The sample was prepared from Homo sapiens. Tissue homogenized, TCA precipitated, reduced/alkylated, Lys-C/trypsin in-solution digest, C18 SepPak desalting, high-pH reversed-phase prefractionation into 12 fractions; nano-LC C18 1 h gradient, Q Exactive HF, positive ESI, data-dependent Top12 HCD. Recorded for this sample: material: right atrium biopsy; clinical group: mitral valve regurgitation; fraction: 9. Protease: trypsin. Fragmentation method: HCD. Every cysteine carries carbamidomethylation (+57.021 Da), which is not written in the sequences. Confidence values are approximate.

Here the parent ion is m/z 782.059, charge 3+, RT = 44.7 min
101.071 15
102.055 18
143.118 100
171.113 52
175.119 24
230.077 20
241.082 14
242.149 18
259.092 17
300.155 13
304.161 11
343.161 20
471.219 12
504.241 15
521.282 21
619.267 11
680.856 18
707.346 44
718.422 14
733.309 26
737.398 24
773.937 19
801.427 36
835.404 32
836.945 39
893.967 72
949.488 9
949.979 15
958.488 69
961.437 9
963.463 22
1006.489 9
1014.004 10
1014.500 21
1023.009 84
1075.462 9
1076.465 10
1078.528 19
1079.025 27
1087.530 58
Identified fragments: 175.119 y1, 521.282 y4, 707.346 y6, 835.404 y7, 963.463 y8, 680.856 y12(2+), 737.398 y13(2+), 801.427 y14(2+), 836.945 y15(2+), 893.967 y16(2+), 958.488 y17(2+), 1023.009 y18(2+), 1087.530 y19(2+), 171.113 b2, 300.155 b3, 949.488 y17-18(2+), 949.979 y17-17(2+), 1014.004 y18-18(2+), 1014.500 y18-17(2+), 1078.528 y19-18(2+), 1079.025 y19-17(2+), 143.118 a2, 241.082 EE-18 internal, 242.149 QL internal, 259.092 EE internal, 101.071 immonium Q, 102.055 immonium E
First choice: GLEEENAQLRGALQQGEAFQR 0.99
Modifications: none | Chemical formula: C98H158N32O35 | Theoretical neutral mass: 2343.1567 Da | Explained intensity: 83% | From protein: Pre-B-cell leukemia transcription factor-interacting protein 1 (PBXIP1, Q96AQ6) | Organism: Homo sapiens | Neutral mass: 2343.155 Da | Residues the ladder does not order: G1-L2, R10-L13, G16-E17, A18-Q20
Another precursor seems to contribute: NDLQLQVQAEQDNLNDAEER, 3+, precursor 781.37. Ions: 230.077 b2, 304.161 y2, 343.161 b3, 471.219 b4, 504.241 y4, 619.267 y5, 733.309 y6, 1075.462 y9